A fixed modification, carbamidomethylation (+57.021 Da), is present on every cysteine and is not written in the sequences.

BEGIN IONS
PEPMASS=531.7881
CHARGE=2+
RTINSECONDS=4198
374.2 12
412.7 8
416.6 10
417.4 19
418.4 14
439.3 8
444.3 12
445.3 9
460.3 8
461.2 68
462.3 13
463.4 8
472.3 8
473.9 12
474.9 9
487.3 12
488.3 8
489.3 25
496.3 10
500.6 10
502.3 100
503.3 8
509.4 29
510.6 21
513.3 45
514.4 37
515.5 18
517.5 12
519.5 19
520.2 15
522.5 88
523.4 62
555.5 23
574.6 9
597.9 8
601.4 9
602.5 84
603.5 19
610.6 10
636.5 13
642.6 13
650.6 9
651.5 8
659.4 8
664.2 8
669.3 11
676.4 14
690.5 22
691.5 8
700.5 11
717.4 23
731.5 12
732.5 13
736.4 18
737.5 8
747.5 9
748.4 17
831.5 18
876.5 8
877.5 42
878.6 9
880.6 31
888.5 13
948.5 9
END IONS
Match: [Delta:H(2)C(2)]-RYDLASVGR
Probability: 75%
What each peak is: 444.3 -> b3-NH3; 461.2 -> b3; 462.3 -> b3 M+1; 472.3 -> y5-NH3; 489.3 -> y5; 522.5 -> prec-H2O++; 602.5 -> y6; 603.5 -> y6 M+1; 717.4 -> y7; 732.5 -> b6; 831.5 -> b7; 880.6 -> y8; 888.5 -> b8

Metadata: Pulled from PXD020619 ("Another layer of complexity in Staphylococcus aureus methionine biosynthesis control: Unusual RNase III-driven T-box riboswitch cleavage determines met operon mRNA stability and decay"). The sample was obtained from Staphylococcus aureus subsp. aureus str. Newman. Protease: trypsin. MS/MS fragmentation: CID. Fragment tolerance: 0.5 m/z.